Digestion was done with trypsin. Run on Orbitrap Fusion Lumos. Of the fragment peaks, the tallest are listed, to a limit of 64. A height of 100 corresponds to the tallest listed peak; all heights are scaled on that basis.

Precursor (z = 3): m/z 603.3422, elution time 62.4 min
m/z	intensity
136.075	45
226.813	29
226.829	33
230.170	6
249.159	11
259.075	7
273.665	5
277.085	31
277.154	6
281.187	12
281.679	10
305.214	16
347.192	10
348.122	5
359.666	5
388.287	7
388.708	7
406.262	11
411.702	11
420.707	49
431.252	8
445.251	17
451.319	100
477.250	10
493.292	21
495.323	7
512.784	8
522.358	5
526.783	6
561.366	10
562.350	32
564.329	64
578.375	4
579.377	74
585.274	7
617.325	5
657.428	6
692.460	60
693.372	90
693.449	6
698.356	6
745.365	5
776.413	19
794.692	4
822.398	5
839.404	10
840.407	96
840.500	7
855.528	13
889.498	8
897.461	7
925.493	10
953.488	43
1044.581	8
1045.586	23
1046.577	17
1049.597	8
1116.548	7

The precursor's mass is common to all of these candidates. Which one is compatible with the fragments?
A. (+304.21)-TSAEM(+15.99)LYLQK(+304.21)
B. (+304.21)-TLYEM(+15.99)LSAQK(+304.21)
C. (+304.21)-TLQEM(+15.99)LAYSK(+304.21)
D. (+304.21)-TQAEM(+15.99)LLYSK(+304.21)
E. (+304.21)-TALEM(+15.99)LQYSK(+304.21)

(+304.21)-TSAEM(+15.99)LYLQK(+304.21), labeled A. The matched b and y ions number 11 for A, 3 for B, 2 for C, 2 for D and 2 for E.

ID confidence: very high
Peak annotations: 136.075: imm(Y) | 249.159: int(LY-CO) | 259.075: int(EM(+15.99)-H2O) | 277.085: int(EM(+15.99)) | 277.154: int(LY) | 281.679: y2-NH3 2+ | 305.214: cleaved tag | 348.122: int(AEM(+15.99)) | 406.262: b1 | 451.319: y1 | 493.292: b2 | 561.366: y2-H2O | 562.350: y2-NH3 | 564.329: b3 | 579.377: y2 | 692.460: y3 | 693.372: b4 | 776.413: b5-CH4SO | 822.398: b5-H2O | 840.407: b5 | 855.528: y4 | 889.498: b6-CH4SO | 925.493: a6 | 953.488: b6 | 1116.548: b7